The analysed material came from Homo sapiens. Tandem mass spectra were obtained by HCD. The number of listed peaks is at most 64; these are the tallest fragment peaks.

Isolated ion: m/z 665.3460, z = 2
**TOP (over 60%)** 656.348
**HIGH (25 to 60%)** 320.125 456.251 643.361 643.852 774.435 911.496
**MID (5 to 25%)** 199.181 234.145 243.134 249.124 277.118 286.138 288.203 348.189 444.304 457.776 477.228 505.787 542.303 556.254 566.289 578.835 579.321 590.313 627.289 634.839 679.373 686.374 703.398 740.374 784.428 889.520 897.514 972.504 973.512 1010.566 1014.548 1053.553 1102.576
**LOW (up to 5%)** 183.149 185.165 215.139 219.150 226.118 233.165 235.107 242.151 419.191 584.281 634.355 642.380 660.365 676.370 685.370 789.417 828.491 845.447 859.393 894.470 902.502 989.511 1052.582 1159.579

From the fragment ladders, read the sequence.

For precursor m/z 665.3460 and charge 2+: neutral mass 1328.677 Da.

From the C-terminus, the y series, with water plus one proton (19.018) as its origin:
y2 234.145: +215.127 = perhaps K + S (order unknown)
y3 348.189: +114.044 = N
y4 477.228: +129.039 = E
y5 590.313: +113.085 = L/I
y6 703.398: +113.085 = L/I
y7 774.435: +71.037 = A
y8 911.496: +137.061 = H
y9 1010.566: +99.070 = V
Gap between the last y ion and the whole peptide (MH+): 319.12 = a stretch that the mass alone does not identify

b series, N-terminal end first, starting from the mass of a proton (1.007):
b 320.125: +319.118 = a stretch that the mass alone does not identify
b 419.191: +99.066 = V
b 556.254: +137.063 = H
b 627.289: +71.035 = A
b 740.374: +113.085 = L/I

Reading, N- to C-terminus: [gap 319.118]VHALLEN[gap 215.127] (unresolved stretches are given as masses). Read L as L or I.

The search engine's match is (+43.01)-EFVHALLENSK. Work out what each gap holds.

The gap of 319.118 is (+43.01)-EF, calculated 319.117.
The gap of 215.127 is SK, calculated 215.127.
Whole peptide: calculated 1328.672 Da, measured 1328.677.

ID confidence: confident, 99%
Ions assigned:
internal LE-CO 215.139
y2 234.145
internal LE 243.134
b2 320.125
y3 348.189
b3 419.191
y8^2+ 456.251
y4 477.228
y9^2+ 505.787
b4 556.254
y10^2+ 579.321
y5 590.313
b5 627.289
y6-NH3 686.374
y6 703.398
b6 740.374
y7 774.435
y8-NH3 894.470
y8 911.496
y9 1010.566